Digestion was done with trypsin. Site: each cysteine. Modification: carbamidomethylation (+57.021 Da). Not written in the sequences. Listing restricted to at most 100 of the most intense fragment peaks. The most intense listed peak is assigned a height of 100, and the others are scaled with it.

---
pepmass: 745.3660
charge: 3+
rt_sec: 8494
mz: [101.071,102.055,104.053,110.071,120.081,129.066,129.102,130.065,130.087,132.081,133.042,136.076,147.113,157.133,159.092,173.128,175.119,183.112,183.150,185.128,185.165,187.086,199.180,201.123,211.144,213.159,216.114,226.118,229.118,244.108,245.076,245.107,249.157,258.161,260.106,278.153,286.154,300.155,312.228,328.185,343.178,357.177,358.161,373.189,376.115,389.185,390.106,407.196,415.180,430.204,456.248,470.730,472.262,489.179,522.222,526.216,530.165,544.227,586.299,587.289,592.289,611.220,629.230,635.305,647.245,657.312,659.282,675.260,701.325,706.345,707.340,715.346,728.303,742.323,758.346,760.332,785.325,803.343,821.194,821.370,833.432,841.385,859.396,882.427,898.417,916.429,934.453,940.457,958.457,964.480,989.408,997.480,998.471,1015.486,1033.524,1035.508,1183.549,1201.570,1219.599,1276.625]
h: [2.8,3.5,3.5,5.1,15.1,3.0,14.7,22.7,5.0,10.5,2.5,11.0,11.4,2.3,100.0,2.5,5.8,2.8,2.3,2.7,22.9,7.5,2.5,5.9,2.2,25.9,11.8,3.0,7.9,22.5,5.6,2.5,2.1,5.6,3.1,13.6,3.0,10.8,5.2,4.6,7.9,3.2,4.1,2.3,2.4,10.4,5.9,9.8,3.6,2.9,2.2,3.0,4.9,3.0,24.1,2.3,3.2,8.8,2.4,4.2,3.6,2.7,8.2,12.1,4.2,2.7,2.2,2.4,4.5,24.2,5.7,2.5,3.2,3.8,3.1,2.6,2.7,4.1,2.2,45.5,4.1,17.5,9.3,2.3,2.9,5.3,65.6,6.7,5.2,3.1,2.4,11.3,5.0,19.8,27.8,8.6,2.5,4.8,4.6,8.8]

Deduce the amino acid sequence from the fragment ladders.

Taking the precursor at m/z 745.3660 with its charge of 3+, we get a neutral mass of 2233.076 Da.

y ions: C-terminus first, starting mass water plus a proton (19.018):
y1 147.113: +128.095 = K
y2 278.153: +131.040 = M
y3 407.196: +129.043 = E
y4 522.222: +115.026 = D
y5 635.305: +113.083 = L/I
y6 706.345: +71.040 = A
y7 821.370: +115.025 = D
y8 934.453: +113.083 = L/I
y9 1033.524: +99.071 = V
y10 1219.599: +186.075 = W
y11 1276.625: +57.026 = G
The gap from the last y ion to the whole peptide (MH+) is 957.46, which corresponds to a stretch of undetermined residues

b fragments, read from the N-terminus, starting with one proton (1.007):
b2 213.159: +212.152 = a gap (could be L/I + V, in either order)
b3 312.228: +99.069 = V
b4 472.262: +160.034 = C(+57.02)
b(n) 586.299: +114.037 = a gap consistent with N, or G + G
b(n) 701.325: +115.026 = D
b(n) 758.346: +57.021 = G
b(n) 859.396: +101.050 = T
b(n) 958.457: +99.061 = V
b(n) 1015.486: +57.029 = G
b(n) 1201.570: +186.084 = W

Together the steps give <gap 212.152>VC<gap 114.037>DGTVGWVLDALDEMK, with each open stretch written as its mass. Any L could be I.

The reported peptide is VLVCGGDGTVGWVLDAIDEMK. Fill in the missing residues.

- VL: calculated 212.152, observed 212.152
- GG: calculated 114.043, observed 114.037
Calculated mass 2233.076 Da; observed 2233.076 Da.

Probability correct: 99%
Ion assignments: E immonium (102.055), M immonium (104.053), y1-H2O (129.102), y1-NH3 (130.087), C(cam) immonium (133.042), y1 (147.113), AI-CO internal (157.133), W immonium (159.092), TV-CO internal (173.128), TV-H2O internal (183.112), AI internal (185.128), a2 (185.165), TV internal (201.123), b2 (213.159), GW-CO internal (216.114), LD internal (229.118), GW internal (244.108), DE internal (245.076), WV-CO internal (258.161), VC internal (260.106), y2 (278.153), WV internal (286.154), LDA internal (300.155), b3 (312.228), VLD internal (328.185), VGW internal (343.178), IDE internal (358.161), LVC internal (373.189), DEM internal (376.115), y3-H2O (389.185), CGGD internal (390.106), y3 (407.196), DAID internal (415.180), b4 (472.262), y4 (522.222), b6 (586.299), y5 (635.305), b7 (701.325), y6 (706.345), b8 (758.346), y7 (821.370), b9-H2O (841.385), b9 (859.396), y8 (934.453), b10-H2O (940.457), b10 (958.457), b11-H2O (997.480), b11 (1015.486), y9 (1033.524), b12-H2O (1183.549), b12 (1201.570), y10 (1219.599), y11 (1276.625)